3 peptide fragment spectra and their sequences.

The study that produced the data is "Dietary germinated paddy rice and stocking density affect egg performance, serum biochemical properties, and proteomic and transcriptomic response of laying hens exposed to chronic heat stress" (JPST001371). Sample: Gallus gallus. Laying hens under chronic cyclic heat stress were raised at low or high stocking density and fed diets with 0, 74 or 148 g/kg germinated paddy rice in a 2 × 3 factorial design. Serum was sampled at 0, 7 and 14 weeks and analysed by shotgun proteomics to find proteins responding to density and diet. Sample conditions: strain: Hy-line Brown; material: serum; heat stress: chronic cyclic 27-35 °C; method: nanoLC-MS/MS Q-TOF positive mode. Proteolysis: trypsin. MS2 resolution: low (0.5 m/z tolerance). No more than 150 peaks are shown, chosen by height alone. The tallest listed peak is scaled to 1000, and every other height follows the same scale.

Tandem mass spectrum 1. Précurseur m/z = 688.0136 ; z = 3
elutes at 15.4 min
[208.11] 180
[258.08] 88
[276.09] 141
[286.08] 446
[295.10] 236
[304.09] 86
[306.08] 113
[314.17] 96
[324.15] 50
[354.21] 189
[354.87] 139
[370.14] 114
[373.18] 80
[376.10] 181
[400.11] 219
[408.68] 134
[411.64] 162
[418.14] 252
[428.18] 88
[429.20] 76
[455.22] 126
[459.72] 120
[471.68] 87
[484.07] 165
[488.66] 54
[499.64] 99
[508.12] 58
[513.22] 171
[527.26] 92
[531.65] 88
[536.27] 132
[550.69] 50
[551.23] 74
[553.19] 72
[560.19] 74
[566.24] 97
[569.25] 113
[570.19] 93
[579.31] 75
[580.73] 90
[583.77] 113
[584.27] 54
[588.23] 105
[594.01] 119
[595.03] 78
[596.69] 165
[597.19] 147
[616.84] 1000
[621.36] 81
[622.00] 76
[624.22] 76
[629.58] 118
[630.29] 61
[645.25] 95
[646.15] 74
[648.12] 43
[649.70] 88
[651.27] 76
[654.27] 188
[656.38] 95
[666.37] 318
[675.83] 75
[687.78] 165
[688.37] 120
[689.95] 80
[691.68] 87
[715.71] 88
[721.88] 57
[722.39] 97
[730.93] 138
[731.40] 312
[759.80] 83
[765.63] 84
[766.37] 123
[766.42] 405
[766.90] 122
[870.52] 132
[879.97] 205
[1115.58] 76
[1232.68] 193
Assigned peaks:
| m/z | ion |
|---|---|
| 276.09 | y2 |
| 373.18 | y3 |
| 1232.68 | y11 |
| 616.84 | y11++ |
| 666.37 | y12++ |
| 730.93 | y13++ |
| 766.42 | y14++ |
| 879.97 | y16++ |
| 645.25 | y17+++ |
| 304.09 | b2 |
| 418.14 | b3 |
| 258.08 | y2-H2O |
| 721.88 | y13-H2O++ |
| 286.08 | b2-H2O |
| 400.11 | b3-H2O |
| 513.22 | b4-H2O |
| 584.27 | b5-H2O |
Match: EC[+71.0371]NLAEVPTHAVVVRPEK (90%)

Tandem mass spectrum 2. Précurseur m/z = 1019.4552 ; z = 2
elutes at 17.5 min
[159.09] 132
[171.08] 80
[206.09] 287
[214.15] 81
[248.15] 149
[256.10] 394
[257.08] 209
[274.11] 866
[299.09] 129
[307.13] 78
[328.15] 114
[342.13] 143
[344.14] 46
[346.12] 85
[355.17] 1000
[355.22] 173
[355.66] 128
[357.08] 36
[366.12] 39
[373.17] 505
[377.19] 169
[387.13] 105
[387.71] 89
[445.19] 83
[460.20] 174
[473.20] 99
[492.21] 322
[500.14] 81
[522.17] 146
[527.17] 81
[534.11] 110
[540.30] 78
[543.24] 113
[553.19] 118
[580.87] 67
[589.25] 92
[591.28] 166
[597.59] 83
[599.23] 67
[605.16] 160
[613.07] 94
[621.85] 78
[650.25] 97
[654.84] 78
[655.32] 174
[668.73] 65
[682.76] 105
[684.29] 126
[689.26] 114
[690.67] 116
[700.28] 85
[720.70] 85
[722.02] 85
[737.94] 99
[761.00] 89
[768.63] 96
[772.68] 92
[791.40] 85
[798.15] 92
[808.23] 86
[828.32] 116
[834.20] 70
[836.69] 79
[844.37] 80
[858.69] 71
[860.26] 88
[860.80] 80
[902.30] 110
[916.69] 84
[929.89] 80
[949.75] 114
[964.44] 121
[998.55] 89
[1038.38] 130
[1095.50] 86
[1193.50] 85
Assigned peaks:
| m/z | ion |
|---|---|
| 248.15 | y2 |
| 377.19 | y3 |
| 492.21 | y4 |
| 591.28 | y5 |
| 791.40 | y7 |
| 1193.50 | y10 |
| 654.84 | y11++ |
| 274.11 | b2 |
| 373.17 | b3 |
| 256.10 | b2-H2O |
| 355.17 | b3-H2O |
| 655.32 | b6-H2O |
| 828.32 | b8-NH3 |
Match: WSVVSNGDVEC[+71.0371]TVVDETK (90%)

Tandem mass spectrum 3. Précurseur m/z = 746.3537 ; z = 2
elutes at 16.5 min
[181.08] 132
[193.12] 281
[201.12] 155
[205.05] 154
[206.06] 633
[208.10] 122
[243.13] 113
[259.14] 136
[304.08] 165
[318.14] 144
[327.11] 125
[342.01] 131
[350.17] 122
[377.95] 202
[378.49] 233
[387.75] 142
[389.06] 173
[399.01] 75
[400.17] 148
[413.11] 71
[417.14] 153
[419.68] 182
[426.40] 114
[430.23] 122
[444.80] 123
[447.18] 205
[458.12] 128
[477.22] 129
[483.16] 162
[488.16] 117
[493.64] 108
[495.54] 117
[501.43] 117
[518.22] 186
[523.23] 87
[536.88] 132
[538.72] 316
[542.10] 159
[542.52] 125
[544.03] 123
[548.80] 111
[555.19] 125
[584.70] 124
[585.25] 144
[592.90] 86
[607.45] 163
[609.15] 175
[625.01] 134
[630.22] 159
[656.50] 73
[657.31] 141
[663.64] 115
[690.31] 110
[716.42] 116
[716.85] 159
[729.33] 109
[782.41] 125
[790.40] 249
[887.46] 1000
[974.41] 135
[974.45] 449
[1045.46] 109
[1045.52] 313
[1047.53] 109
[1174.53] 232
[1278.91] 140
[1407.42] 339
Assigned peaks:
| m/z | ion |
|---|---|
| 790.40 | y7 |
| 887.46 | y8 |
| 974.45 | y9 |
| 1045.52 | y10 |
| 523.23 | y10++ |
| 1174.53 | y11 |
| 205.05 | b2 |
| 318.14 | b3 |
| 447.18 | b4 |
| 518.22 | b5 |
Match: M[+15.9949]GLEASPGSLC[+71.0371]AIR (90%)